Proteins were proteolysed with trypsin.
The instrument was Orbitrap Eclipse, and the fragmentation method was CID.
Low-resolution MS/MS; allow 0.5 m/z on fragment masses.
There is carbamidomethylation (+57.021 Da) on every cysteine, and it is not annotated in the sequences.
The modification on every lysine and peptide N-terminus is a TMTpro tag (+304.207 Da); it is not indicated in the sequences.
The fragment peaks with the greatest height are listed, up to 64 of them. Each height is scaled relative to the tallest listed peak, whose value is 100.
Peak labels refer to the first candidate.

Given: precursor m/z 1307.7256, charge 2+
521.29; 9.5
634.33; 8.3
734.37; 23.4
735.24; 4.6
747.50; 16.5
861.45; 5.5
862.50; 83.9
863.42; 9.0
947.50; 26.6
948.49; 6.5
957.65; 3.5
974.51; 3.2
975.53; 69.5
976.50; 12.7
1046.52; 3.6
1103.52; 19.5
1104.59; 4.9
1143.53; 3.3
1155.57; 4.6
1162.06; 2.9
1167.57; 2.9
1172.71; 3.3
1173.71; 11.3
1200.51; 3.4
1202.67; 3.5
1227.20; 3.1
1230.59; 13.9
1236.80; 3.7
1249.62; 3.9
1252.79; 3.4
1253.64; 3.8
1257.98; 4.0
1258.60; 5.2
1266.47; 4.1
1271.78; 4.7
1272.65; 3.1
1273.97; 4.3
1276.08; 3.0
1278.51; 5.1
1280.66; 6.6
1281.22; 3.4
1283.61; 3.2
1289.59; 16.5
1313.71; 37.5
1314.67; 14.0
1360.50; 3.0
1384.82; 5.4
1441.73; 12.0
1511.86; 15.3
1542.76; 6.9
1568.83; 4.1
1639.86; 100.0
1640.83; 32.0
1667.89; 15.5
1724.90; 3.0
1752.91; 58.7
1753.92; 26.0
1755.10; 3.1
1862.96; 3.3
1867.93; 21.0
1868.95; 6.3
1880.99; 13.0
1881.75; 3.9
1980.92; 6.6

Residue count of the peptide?
The peptide has 23 residues.

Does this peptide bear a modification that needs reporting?
No modifications to list.

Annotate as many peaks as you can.
734.37 → y6
947.50 → y9
1046.52 → y10
1103.52 → y11
1313.71 → y13
1384.82 → y14
1441.73 → y15
1542.76 → y16
1639.86 → y17
1752.91 → y18
1867.93 → y19
1980.92 → y20
521.29 → b2
634.33 → b3
747.50 → b4
862.50 → b5
975.53 → b6
1173.71 → b8
1230.59 → b9
1511.86 → b12
1568.83 → b13
1667.89 → b14
1724.90 → b15
1880.99 → b17
957.65 → b6-H2O
1155.57 → b8-H2O
1283.61 → b10-H2O
1862.96 → b17-H2O
1202.67 → a9
735.24 → y6 13C
863.42 → b5 13C
948.49 → y9 13C
976.50 → b6 13C
1104.59 → y11 13C
1314.67 → y13 13C
1640.83 → y17 13C
1753.92 → y18 13C
1868.95 → y19 13C

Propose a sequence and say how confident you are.
SELLDLPTGAPIGVGGVPFESVR
Conf.: 99%

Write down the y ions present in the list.
y6, y9, y10, y11, y13, y14, y15, y16, y17, y18, y19 and y20.

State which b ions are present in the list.
b2, b3, b4, b5, b6, b8, b9, b12, b13, b14, b15 and b17.

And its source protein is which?
PAS domain-containing protein (KY5_6797, A0A291QK52), residues 605 to 627.